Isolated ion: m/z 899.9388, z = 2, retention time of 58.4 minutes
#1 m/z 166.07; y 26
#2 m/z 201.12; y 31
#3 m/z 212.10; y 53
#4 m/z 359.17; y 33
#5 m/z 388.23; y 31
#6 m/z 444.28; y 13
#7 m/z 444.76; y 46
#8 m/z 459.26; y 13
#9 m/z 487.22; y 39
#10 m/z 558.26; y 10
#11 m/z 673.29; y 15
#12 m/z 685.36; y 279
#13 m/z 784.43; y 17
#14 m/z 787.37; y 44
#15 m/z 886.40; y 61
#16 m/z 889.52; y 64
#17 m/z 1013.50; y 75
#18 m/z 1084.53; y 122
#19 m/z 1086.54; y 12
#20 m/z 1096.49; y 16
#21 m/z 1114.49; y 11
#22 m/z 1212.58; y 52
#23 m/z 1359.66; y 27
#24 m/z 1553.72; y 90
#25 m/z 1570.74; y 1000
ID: EVPNFQADNVPEAGGRV
Est. probability: 99%
Molecular formula: C77H119N23O27
Calculated mass: 1797.8646 Da
Error: -0.8 ppm
Share of listed intensity explained: 88%
Cleavages seen: 9 of 16
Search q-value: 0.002
Protein: Neuropeptide-Like Protein (nlp-39, O17707)
Precursor neutral mass: 1797.863 Da
Order not shown by the fragments: E1-V2, P3-N4, D8-N9, P11-E12, G14-V17
Assignments: 201.12 a2 | 212.10 PN internal | 359.17 PNF internal | 388.23 y4 | 459.26 y5 | 487.22 PNFQ internal | 558.26 PNFQA internal | 673.29 PNFQAD internal | 685.36 y7 | 784.43 y8 | 1013.50 y10 | 1084.53 y11 | 1096.49 b10-H2O | 1114.49 b10 | 1212.58 y12 | 1359.66 y13 | 1553.72 y15-NH3 | 1570.74 y15

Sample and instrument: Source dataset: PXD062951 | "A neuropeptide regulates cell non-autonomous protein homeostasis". Source organism: Caenorhabditis elegans. Sample details: material: whole worms (adult hermaphrodites); time: day 2 of adulthood; medium: liquid culture with E. coli OP50; extract: methanol/water/acetic acid peptide extract, delipidated, size-excluded, C18 desalted. Enzyme: none (no digestion step). Mass spectrometer: Q Exactive.